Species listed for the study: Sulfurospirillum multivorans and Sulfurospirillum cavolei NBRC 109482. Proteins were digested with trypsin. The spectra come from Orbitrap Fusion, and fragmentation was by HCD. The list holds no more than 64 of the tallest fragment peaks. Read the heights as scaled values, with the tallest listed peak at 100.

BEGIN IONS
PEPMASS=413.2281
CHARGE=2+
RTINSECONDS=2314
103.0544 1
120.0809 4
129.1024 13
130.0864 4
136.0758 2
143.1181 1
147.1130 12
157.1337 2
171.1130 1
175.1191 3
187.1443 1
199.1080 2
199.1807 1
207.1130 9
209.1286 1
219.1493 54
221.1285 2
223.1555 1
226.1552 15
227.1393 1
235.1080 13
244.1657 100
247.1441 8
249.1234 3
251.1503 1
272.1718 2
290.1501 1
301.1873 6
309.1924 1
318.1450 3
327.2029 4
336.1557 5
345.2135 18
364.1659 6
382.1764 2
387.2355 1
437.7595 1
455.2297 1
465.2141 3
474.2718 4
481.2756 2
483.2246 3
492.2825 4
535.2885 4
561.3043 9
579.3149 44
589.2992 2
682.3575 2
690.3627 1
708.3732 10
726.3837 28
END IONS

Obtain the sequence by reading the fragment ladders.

Given a precursor m/z of 413.2281 and a charge of 2+, the neutral mass equals 824.442 Da.

y-ion series, C-terminus onward, starting at 19.018 (water plus a proton):
y1 147.1130: +128.0952 = K
y2 244.1657: +97.0527 = P
y3 345.2135: +101.0478 = T
y4 492.2825: +147.0690 = F
y5 579.3149: +87.0324 = S
y6 726.3837: +147.0688 = F
Last y ion to MH+: 99.07 = V

matched_peptide = VFSFTPK; calculated_mass = 824.443 Da.

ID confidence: 0.99
Identified fragments: immonium F at 120.0809, y1-H2O at 129.1024, y1-NH3 at 130.0864, y1 at 147.1130, internal-TP-CO at 171.1130, internal-TP at 199.1080, internal-FS-CO at 207.1130, a2 at 219.1493, internal-FT-CO at 221.1285, y2-H2O at 226.1552, y2-NH3 at 227.1393, internal-FS at 235.1080, y2 at 244.1657, b2 at 247.1441, internal-FT at 249.1234, internal-SFT-H2O at 318.1450, y3-H2O at 327.2029, internal-SFT at 336.1557, y3 at 345.2135, internal-FSF-H2O at 364.1659, internal-FSF at 382.1764, y4-H2O at 474.2718, internal-FSFT at 483.2246, y4 at 492.2825, y5-H2O at 561.3043, y5 at 579.3149, y6-H2O at 708.3732, y6 at 726.3837